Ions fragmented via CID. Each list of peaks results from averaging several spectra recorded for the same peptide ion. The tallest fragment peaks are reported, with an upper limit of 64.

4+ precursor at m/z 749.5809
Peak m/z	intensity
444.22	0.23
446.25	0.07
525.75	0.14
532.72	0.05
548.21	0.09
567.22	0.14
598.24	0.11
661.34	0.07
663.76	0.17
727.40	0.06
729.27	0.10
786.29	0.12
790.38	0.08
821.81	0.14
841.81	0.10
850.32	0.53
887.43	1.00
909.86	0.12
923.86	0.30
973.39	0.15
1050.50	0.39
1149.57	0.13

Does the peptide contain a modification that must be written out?
Modifications to report: none.

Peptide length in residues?
Number of residues: 27.

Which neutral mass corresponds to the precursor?
Evaluating 4 × (m/z − 1.00728) gives 2994.294 Da.

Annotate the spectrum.
446.25: y4, 661.34: y6, 790.38: y7, 887.43: y8, 444.22: y8^2, 1050.50: y9, 525.75: y9^2, 1149.57: y10, 532.72: b10^2, 598.24: b11^2, 663.76: b12^2, 729.27: b13^2, 786.29: b14^2, 821.81: b15^2, 548.21: b15^3, 850.32: b16^2, 567.22: b16^3, 923.86: b17^2, 973.39: b18^2, 841.81: b16-NH3^2

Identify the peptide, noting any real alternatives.
DHASQHVSDSMMMNAGFVYPENTPTTK (prob. 99%)

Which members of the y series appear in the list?
y4, y6, y7, y8, y9 and y10.

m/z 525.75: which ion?
The signal at m/z 525.75 corresponds to y9^2, namely the last 9 residues (YPENTPTTK), charge 2+.

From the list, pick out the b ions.
b10, b11, b12, b13, b14, b15, b16, b17 and b18.